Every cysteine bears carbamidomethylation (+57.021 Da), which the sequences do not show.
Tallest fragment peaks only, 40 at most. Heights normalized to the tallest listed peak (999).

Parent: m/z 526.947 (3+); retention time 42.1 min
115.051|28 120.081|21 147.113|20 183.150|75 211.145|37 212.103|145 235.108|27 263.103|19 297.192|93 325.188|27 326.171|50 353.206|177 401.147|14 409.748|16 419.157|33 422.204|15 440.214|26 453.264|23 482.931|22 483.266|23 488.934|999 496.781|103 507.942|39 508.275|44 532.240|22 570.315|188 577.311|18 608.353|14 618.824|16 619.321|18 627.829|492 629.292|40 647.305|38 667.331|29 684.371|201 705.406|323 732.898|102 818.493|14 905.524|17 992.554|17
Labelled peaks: y1 +K = 147.11, y5 = 608.35, y6 +P = 705.41, y6^2+ = 353.21, y7 +I = 818.49, y7^2+ = 409.75, y8 +S = 905.52, y8^2+ = 453.26, y9 +S = 992.55, y9^2+ = 496.78, y10^2+ +F = 570.32, y11^2+ +D = 627.83, y12^2+ +L = 684.37, y13^2+ +P = 732.90, y13^3+ = 488.93, y14^3+ +G = 507.94, b2 +GG = 115.05, b3 +P = 212.10, b4 +L = 325.19, b5 +D = 440.21, y11-18^2+ = 618.82, y11-17^2+ = 619.32, b5-18 = 422.20, a4 = 297.19, int(PL-28) = 183.15, int(PL) = 211.15, int(FS) = 235.11, int(DF) = 263.10, int(PLD) = 326.17, int(PLDFSS) = 647.31, imm(F) = 120.08, y14^3+ iso1 = 508.28
Rank 1: GGPLDFSSIPSRAFK
Estimated probability: 99%
Other contenders: none
PTMs: none; Molecular formula: C72H111N19O21; Theoretical neutral mass: 1577.8202 Da; Matched intensity: 94%; Cleavages seen: 11 of 14; Precursor neutral mass: 1577.819 Da; Order not fixed by the main ion series: S11-F14

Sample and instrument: The sample: run type: standard. Precursor fragmentation: HCD. These are synthetic peptides, not a digest.